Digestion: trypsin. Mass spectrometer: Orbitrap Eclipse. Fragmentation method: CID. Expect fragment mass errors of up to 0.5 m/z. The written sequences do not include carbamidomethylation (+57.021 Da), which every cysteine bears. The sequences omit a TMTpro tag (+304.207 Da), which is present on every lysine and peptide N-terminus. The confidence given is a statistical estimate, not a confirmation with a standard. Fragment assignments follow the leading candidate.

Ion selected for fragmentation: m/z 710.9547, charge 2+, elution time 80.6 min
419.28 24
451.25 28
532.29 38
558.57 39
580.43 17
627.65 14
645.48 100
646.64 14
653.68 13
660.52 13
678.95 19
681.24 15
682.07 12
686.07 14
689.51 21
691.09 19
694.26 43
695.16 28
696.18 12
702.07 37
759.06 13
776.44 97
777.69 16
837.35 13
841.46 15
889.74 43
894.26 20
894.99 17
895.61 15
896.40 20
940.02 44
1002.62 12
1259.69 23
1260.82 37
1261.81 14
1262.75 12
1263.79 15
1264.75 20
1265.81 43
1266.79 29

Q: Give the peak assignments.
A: 451.25: y1, 580.43: y2, 776.44: y4, 889.74: y5, 1002.62: y6, 419.28: b1, 532.29: b2, 645.48: b3, 841.46: b5, 702.07: parent-H2O²⁺, 646.64: b3 isotope

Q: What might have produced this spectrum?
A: NILPVEK
Probability correct: 99%

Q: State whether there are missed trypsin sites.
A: No, none.

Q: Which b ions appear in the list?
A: b1, b2, b3 and b5.

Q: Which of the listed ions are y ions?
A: y1, y2, y4, y5 and y6.